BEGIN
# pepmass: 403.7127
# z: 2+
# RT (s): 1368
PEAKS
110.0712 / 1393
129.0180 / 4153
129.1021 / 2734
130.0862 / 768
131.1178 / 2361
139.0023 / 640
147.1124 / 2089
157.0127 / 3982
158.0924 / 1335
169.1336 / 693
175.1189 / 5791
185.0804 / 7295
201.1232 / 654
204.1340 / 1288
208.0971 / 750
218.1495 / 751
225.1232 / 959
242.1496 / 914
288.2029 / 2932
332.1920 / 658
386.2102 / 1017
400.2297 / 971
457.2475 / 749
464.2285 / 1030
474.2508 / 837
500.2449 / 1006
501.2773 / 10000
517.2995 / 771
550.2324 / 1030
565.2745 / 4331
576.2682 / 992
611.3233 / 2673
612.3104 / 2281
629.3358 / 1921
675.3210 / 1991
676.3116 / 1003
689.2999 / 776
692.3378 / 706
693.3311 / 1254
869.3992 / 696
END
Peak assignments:
  175.1189 y1 +R
  464.2285 y4 +AM[Oxidation]A
  565.2745 y5 +T
  693.3311 y6 +Q
  242.1496 b2 +LQ
  158.0924 y1-17
  400.2297 y4-64
  501.2773 y5-64
  629.3358 y6-64
  675.3210 y6-18
  676.3116 y6-17
  225.1232 b2-17
Hits:
* LQTAM[Oxidation]AR (0.99)
Mods: oxidation on M5; Elemental formula: C32H59N11O11S; Theoretical neutral mass: 805.4116 Da; Precursor error: -1.0 ppm; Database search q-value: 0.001; Protein: Uncharacterized protein (g.37650, A0A1B6GP07); Order not shown by the fragments: A4-A6

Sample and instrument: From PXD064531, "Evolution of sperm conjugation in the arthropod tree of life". Sample conditions: organism: Cuerna striata; material: spermatostyles (pooled from several males); extract: SDS-PAGE gel slice, in-gel tryptic digest; fraction: gel slice 2. The peptides come from proteins digested with trypsin. Spectra from Orbitrap Fusion Lumos.